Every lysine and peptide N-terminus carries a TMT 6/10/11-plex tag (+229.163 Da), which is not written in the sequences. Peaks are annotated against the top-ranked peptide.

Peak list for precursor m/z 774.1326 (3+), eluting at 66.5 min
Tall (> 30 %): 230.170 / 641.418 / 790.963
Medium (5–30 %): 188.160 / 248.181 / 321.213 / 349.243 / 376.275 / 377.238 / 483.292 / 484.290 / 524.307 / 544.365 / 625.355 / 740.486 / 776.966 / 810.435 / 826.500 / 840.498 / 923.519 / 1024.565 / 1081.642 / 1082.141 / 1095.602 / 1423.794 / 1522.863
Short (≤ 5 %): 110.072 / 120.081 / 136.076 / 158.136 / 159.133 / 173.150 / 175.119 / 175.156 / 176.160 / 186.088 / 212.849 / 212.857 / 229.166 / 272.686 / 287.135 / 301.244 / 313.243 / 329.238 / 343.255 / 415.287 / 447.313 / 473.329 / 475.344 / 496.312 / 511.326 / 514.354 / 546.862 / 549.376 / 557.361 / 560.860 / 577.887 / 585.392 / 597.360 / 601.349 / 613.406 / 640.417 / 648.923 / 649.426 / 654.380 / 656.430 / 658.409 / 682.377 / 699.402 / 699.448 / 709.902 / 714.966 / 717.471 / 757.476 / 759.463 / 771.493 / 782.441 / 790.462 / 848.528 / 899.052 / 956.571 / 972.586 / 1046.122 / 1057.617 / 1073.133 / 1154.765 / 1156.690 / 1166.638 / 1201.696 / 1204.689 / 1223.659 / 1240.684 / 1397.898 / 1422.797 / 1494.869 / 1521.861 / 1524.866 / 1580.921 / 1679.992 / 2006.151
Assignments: imm F 120.081, int(GQ) 186.088, intact tag 230.170, y3++ 272.686, int(TGQ) 287.135, y4++ 321.213, a1+ 349.243, y1+ 376.275, b1+ 377.238, int(GK) 415.287, y2+ 447.313, a2+ 496.312, int(GKV) 514.354, b2+ 524.307, y3+ 544.365, y6++ 549.376, int(AAGK) 557.361, y7++ 577.887, int(AGKV) 585.392, a3+ 597.360, y8++ 613.406, b3+ 625.355, y4+ 641.418, y9++ 648.923, y9++ isotope 649.426, a4+ 654.380, b4+ 682.377, y10++ 699.448, y5+ 740.486, a5+ 782.441, b11++ 790.963, b5+ 810.435, b12++ 840.498, y13++ 848.528, y14++ 899.052, b6+ 923.519, y15++ 972.586, b7+ 1024.565, b8+ 1095.602, y7+ 1154.765, b9+ 1166.638, b10+ 1223.659, y10+ 1397.898, b11+ 1580.921, b12+ 1679.992
Sequence: FFTGQITAAGKVPPAK
ID confidence: secure
Chemical formula: C101[13C]12H181N22[15N]3O26 | Calculated monoisotopic mass: 2319.3923 Da | Share of listed intensity explained: 68% | Cleavages seen: 15 of 15 | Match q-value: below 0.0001 | Stretches of unproven order: none

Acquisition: Taxonomy: Equus caballus. Sample conditions: strain: Warmblood; material: gluteus medius muscle; mixed groups: myofibrillar myopathy and control horses in one TMT10 set; extract: RIPA buffer protein extract, tryptic peptides. Digestion protease: trypsin. Measurements were performed with Q Exactive HF as the instrument.